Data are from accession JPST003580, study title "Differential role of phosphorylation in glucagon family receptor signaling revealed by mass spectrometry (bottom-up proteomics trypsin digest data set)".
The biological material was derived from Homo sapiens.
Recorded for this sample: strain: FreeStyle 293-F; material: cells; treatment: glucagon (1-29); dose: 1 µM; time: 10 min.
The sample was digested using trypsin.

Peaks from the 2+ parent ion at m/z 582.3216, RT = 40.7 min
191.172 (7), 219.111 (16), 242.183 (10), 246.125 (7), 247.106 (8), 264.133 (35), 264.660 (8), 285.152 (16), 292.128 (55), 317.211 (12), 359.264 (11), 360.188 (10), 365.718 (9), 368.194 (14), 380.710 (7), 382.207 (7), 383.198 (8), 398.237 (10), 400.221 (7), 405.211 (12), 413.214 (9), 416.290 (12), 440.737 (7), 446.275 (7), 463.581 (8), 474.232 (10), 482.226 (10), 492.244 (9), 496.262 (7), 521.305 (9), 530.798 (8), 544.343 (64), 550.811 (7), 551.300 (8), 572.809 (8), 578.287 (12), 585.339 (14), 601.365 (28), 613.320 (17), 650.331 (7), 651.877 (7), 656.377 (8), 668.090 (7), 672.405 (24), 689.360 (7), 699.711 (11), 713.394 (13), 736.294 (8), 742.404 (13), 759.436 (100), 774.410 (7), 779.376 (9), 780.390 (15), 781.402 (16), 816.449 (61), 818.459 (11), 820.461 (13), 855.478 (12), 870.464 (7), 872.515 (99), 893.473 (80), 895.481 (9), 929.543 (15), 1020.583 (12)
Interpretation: (+57.02)-SFLSQGQVLK
Posterior probability: 65%
Runners-up: none of these, 35%
Neutral mass: 1162.629 Da
Peak annotations: 359.264 y(3); 544.343 y(5); 672.405 y(6); 759.436 y(7); 872.515 y(8); 292.128 b(2); 405.211 b(3); 492.244 b(4); 742.404 y(7)-NH3; 474.232 b(4)-H2O; 264.133 a(2); 398.237 GQVL internal; 413.214 QGQV internal